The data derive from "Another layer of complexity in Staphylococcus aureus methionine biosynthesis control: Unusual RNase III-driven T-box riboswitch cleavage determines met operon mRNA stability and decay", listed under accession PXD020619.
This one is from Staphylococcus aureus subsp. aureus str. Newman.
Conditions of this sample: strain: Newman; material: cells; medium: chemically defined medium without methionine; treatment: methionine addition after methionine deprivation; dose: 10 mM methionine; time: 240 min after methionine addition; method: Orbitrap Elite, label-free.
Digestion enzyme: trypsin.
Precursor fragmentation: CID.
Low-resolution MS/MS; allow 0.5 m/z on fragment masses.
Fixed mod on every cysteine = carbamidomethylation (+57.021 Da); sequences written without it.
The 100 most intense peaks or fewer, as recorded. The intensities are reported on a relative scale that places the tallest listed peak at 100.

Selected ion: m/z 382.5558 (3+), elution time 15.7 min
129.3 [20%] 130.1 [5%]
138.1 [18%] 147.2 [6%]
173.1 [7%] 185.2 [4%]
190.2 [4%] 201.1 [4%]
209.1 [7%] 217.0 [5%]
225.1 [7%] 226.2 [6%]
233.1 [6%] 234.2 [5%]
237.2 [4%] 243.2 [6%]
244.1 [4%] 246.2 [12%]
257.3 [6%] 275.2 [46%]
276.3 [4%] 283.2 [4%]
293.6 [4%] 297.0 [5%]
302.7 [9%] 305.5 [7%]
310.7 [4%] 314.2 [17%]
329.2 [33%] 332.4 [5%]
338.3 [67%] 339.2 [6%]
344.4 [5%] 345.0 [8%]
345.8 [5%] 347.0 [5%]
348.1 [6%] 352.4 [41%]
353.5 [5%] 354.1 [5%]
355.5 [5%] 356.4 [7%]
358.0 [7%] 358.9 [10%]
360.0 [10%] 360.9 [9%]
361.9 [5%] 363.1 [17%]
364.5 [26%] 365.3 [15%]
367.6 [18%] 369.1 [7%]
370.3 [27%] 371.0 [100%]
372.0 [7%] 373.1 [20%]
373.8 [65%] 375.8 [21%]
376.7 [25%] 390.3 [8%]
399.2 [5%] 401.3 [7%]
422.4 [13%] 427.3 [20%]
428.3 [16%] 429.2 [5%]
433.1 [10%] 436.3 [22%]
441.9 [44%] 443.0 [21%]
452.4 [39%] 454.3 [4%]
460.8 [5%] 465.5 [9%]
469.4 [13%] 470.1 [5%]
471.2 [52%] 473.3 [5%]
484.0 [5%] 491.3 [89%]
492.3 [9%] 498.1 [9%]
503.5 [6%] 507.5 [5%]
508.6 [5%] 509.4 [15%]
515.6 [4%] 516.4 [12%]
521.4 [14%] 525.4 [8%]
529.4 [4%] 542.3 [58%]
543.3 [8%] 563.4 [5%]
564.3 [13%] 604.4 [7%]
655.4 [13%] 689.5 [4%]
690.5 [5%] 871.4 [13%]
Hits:
1) NKLN[Deamidated]ALTDKK, probability 98%
Molecular formula: C49H88N14O17
Monoisotopic mass: 1144.6452 Da
Mass error: +0.3 ppm
Intensity explained: 38%
Bonds covered: 8 of 9
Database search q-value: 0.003
Protein match: Small ribosomal subunit protein uS3 (rpsC, A6QJ86)
Protein's organism: Staphylococcus aureus
Order taken from the database: L3-N4
Matched peaks: 147.2 = y1 +K | 275.2 = y2 +K | 138.1 = y2(2+) | 390.3 = y3 +D | 491.3 = y4 +T | 246.2 = y4(2+) | 604.4 = y5 +L | 302.7 = y5(2+) | 338.3 = y6(2+) +A | 452.4 = y8(2+) +LN[Deamidated] | 516.4 = y9(2+) +K | 243.2 = b2 +NK | 471.2 = b4 +LN[Deamidated] | 542.3 = b5 +A | 655.4 = b6 +L | 871.4 = b8 +TD | 436.3 = b8(2+) | 473.3 = y4-H2O | 427.3 = b8-H2O(2+) | 376.7 = parent-H2O(3+) | 492.3 = y4 iso1 | 543.3 = b5 iso1